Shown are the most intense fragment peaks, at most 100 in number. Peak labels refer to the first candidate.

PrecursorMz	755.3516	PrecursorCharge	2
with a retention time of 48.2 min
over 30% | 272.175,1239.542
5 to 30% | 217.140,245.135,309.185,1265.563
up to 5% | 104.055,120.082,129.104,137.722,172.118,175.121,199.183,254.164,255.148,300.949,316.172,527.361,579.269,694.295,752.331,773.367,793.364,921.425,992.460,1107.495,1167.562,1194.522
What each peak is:
- 104.055: imm. M
- 129.104: y1-H2O
- 217.140: a2
- 245.135: b2
- 316.172: b3
- 579.269: y4
- 694.295: y5
- 793.364: y6
- 921.425: y7
- 992.460: y8
- 1107.495: y9
- 1194.522: y10
- 1265.563: y11
Interpretation: MIASDAQVDWMDK [near certain]
Mods: none
Monoisotopic mass: 1508.6640 Da
Precursor error: +16.3 ppm
Bond coverage: 8 of 12
Order taken from the database: M1-I2, W10-K13

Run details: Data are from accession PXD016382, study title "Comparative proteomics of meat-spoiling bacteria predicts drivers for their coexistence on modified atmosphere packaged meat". Sample conditions: material: bacterial cells; medium: meat simulation medium; time: exponential growth phase. Protease used: trypsin. The measurements used Q Exactive HF-X as the mass spectrometer and HCD for fragmentation.